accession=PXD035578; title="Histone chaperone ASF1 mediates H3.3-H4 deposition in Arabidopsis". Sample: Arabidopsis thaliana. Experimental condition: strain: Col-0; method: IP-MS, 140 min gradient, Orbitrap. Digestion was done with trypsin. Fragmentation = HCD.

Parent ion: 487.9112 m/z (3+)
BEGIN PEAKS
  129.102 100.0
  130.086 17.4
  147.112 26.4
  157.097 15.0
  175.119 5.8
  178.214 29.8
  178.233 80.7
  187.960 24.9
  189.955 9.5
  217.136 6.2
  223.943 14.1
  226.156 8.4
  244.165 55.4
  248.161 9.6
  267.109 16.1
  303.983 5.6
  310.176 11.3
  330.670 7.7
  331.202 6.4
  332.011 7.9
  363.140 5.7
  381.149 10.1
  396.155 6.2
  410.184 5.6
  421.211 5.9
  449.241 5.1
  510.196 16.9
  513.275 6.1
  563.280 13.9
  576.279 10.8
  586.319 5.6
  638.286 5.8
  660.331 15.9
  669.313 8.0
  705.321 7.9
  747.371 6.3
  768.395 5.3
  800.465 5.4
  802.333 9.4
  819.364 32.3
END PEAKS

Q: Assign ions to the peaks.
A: 129.102 (y_1-H2O), 147.112 (y_1), 130.086 (y_1-NH3), 660.331 (y_6), 563.280 (y_5), 248.161 (y_2), 330.670 (y_6^2), 747.371 (y_7), 586.319 (b_5), 449.241 (y_4)

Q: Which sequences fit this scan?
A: KQTVEESPNSNTK - 99%

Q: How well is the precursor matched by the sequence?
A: theoretical_mz=487.9108; error=+0.7 ppm.

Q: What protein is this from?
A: Sister chromatid cohesion protein PDS5 homolog C (PDS5C, Q8GUP3), residues 581 to 593; it is shared, with other genes numbering 1.